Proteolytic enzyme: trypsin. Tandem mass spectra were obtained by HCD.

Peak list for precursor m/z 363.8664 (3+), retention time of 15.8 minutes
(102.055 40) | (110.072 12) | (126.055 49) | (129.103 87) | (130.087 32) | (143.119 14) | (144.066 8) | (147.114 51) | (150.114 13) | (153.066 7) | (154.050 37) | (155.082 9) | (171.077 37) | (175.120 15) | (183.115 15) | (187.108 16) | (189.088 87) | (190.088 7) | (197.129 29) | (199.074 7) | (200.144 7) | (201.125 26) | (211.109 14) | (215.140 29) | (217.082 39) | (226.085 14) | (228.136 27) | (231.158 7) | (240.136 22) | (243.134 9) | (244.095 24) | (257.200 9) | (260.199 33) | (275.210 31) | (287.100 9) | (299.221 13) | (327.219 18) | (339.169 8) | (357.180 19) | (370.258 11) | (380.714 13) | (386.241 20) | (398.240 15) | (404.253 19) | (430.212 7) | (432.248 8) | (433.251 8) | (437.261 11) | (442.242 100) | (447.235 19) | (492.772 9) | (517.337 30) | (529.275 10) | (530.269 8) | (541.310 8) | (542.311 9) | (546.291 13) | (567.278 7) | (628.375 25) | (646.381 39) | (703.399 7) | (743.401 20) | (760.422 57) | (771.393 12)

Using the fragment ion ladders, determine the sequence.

Precursor m/z = 363.8664, charge = 3+, neutral mass = 1088.577 Da.

y series | from C-terminus | start H2O + H+ (19.018):
y1 147.114: +128.096 = K
y2 275.210: +128.096 = K
y3 404.253: +129.043 = E
y4 517.337: +113.084 = L/I
y5 646.381: +129.044 = E
y6 760.422: +114.041 = N
Gap between the last y ion and the whole peptide (MH+): 329.16 = a gap that this step does not resolve

These steps get as far as {329.16}NELEKK, leaving the gaps open. L = Leu or Ile.

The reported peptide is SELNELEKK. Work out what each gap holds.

Gap 329.16 -> SEL (329.159)
Calculated mass 1088.571 Da; observed 1088.577 Da.

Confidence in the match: 99%
Explained peaks:
m/z 147.114: y1
m/z 275.210: y2
m/z 404.253: y3
m/z 517.337: y4
m/z 646.381: y5
m/z 760.422: y6
m/z 380.714: y6++
m/z 437.261: y7++
m/z 217.082: b2
m/z 129.103: y1-H2O
m/z 130.087: y1-NH3
m/z 257.200: y2-H2O
m/z 386.241: y3-H2O
m/z 628.375: y5-H2O
m/z 743.401: y6-NH3
m/z 492.772: y8-H2O++
m/z 199.074: b2-H2O
m/z 189.088: a2
m/z 339.169: internal-ELN-H2O
m/z 357.180: internal-ELN
m/z 102.055: imm. E
Probable co-eluting peptide: RGIDVNGDIK (3+, m/z 362.87): y2 260.199, b3 327.219, y4 432.248, b4 442.242, b5 541.310, y5 546.291